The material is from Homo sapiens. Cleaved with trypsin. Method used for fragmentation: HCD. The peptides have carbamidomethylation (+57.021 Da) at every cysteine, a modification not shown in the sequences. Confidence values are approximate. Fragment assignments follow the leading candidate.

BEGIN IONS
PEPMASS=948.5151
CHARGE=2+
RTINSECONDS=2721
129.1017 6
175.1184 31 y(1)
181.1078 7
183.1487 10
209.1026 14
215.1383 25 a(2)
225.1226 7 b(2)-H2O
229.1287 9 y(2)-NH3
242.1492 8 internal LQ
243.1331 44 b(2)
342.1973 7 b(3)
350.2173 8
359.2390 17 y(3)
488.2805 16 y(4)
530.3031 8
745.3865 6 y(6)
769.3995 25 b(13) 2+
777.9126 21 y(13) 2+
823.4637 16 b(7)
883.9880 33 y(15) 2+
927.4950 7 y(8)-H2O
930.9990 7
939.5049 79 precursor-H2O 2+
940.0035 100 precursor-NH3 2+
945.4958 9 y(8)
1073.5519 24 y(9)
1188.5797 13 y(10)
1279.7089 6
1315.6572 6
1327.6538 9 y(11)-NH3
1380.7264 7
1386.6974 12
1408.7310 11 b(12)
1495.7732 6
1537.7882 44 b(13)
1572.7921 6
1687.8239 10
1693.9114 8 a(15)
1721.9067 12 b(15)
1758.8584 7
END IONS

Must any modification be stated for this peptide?
Yes, list deamidation on Q1.

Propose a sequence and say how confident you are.
Q[Deamidated]LVPIRDQSLQEELAR, high, 99%

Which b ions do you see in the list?
b2, b3, b7, b12, b13 and b15.